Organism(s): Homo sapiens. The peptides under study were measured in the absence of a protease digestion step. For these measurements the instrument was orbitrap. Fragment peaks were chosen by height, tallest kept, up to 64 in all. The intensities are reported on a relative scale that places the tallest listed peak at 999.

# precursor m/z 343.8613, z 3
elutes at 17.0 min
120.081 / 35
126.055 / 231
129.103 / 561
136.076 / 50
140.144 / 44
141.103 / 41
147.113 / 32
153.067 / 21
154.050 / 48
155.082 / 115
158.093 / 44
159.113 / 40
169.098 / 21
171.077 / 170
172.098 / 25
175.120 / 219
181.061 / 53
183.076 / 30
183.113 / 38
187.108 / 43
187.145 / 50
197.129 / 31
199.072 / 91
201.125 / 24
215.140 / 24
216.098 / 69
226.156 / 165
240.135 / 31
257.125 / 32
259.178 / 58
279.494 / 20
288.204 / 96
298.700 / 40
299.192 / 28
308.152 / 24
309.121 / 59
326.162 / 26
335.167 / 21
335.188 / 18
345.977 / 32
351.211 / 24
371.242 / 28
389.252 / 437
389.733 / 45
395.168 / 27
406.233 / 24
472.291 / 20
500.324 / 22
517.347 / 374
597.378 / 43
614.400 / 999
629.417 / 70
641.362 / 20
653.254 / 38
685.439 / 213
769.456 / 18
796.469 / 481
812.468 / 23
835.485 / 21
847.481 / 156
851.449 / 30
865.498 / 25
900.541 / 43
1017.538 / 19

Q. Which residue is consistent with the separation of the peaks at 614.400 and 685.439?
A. The two peaks differ by 71.039; this matches alanine (A), residue mass 71.037.

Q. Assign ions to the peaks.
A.
m/z 614.400: y5
m/z 796.469: y7-NH3
m/z 389.252: y3
m/z 517.347: y4
m/z 175.120: y1
m/z 685.439: y6
m/z 226.156: PK internal
m/z 288.204: y2
m/z 199.072: b2-H2O
m/z 216.098: SQ internal
m/z 259.178: y4^2+
m/z 187.145: TI-CO internal
m/z 158.093: y1-NH3
m/z 597.378: y5-NH3
m/z 141.103: AP-CO internal
m/z 298.700: y5-H2O^2+
m/z 197.129: TI-H2O internal
m/z 371.242: y3-H2O
m/z 299.192: y5-NH3^2+
m/z 215.140: TI internal
m/z 500.324: y4-NH3
m/z 169.098: AP internal

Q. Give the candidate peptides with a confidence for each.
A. {"ESQAPKTIR": "99%"}

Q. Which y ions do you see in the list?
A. y1, y2, y3, y4, y5 and y6.

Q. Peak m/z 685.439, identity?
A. m/z 685.439 is assigned as y6, that is, the last 6 residues (APKTIR), charge 1+.

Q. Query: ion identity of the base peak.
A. The peak at m/z 614.400 is assigned to y5, which represents the last 5 residues (PKTIR), charge 1+.